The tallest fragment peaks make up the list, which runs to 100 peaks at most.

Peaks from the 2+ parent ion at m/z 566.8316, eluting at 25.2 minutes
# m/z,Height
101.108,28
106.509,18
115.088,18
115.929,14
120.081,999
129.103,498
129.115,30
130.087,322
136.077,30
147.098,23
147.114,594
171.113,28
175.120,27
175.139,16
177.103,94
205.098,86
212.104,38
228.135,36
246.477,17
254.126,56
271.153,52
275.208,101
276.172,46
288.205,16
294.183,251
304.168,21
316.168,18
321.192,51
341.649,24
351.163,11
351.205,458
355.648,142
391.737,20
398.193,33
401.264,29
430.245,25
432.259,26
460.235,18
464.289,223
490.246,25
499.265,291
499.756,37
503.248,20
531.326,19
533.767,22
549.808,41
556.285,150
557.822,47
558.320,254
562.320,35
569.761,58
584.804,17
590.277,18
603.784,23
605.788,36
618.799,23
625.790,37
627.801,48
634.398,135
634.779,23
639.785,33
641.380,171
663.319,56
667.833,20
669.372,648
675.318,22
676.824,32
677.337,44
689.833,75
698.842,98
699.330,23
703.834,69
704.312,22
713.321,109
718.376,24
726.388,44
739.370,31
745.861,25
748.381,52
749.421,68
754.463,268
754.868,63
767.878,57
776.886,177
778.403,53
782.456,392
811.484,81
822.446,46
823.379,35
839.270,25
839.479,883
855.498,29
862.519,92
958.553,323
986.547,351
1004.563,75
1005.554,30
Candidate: NRLDGIIGFK
Chance of being right: 99%
Modified residues: none
Calculated mass: 1131.6400 Da
Precursor error: +7.6 ppm
Matched intensity: 75%
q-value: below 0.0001
Measured neutral mass: 1131.649 Da
Order taken from the database: N1-R2
Peak assignments: 147.114 y1; 294.183 y2; 351.205 y3; 464.289 y4; 634.398 y6; 749.421 y7; 271.153 b2; 499.265 b4; 556.285 b5; 669.372 b6; 782.456 b7; 839.479 b8; 986.547 b9; 129.103 y1-H2O; 130.087 y1-NH3; 276.172 y2-H2O; 254.126 b2-NH3; 822.446 b8-NH3; 641.380 a6; 754.463 a7; 811.484 a8; 958.553 a9; 557.822 precursor-H2O++; 558.320 precursor-NH3++; 171.113 int GI; 177.103 int GF-CO; 205.098 int GF; 101.108 imm(K); 120.081 imm(F); 129.115 imm(R)

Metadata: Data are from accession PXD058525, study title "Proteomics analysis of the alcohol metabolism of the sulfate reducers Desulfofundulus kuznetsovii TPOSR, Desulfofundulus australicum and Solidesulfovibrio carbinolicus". Conditions of this sample: material: cells; genotype: wild type; treatment: electron donor: ethanol; dose: 20 mM; medium: sulfate basal medium with cobalt and vitamin B12; time: mid-exponential phase. Protein digestion was performed with trypsin. Instrument: Orbitrap Exploris 480 (fragmentation by HCD).